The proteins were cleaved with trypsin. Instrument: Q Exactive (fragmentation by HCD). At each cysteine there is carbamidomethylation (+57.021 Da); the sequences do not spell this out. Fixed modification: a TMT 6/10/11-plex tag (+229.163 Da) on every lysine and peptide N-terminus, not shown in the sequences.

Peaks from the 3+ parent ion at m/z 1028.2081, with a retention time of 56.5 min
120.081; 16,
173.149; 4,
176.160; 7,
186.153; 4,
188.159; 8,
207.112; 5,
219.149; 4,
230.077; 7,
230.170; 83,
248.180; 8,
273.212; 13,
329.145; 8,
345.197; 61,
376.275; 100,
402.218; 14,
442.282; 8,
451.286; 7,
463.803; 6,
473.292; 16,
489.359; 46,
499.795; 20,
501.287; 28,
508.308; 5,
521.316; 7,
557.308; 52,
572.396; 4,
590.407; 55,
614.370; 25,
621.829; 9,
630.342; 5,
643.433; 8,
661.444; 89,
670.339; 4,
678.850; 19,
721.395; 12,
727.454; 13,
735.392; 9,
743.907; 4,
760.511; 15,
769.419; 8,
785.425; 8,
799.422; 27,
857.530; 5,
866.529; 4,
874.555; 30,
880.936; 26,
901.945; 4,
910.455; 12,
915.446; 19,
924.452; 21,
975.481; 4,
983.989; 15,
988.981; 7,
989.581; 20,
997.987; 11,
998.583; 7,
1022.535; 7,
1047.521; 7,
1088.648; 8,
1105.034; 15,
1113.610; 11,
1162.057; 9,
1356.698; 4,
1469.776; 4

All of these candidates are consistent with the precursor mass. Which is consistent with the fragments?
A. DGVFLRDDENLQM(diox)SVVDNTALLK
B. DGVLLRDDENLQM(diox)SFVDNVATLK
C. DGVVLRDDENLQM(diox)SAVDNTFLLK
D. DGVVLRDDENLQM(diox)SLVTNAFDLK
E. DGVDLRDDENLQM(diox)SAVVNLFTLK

Chosen: B (DGVLLRDDENLQM(diox)SFVDNVATLK).

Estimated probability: 90%
Peak labels: immonium F = 120.081, int. DN = 230.077, whole tag = 230.170, int. VDN = 329.145, b1 = 345.197, y1 = 376.275, b2 = 402.218, b6++ = 442.282, a3 = 473.292, y2 = 489.359, b7++ = 499.795, b3 = 501.287, b8++ = 557.308, y3-H2O = 572.396, y3 = 590.407, b4 = 614.370, b9++ = 621.829, y4-H2O = 643.433, y4 = 661.444, b10-NH3++ = 670.339, b10++ = 678.850, b5 = 727.454, b11++ = 735.392, y5 = 760.511, b12++ = 799.422, y6-NH3 = 857.530, b6-NH3 = 866.529, y6 = 874.555, b13++ = 880.936, b14-H2O++ = 915.446, b14++ = 924.452, b15-H2O++ = 988.981, y7 = 989.581, b15++ = 997.987, b7 = 998.583, precursor-NH3+++ = 1022.535, b16++ = 1047.521, y8 = 1088.648, b17++ = 1105.034, b8 = 1113.610, b18++ = 1162.057, b10 = 1356.698, b11 = 1469.776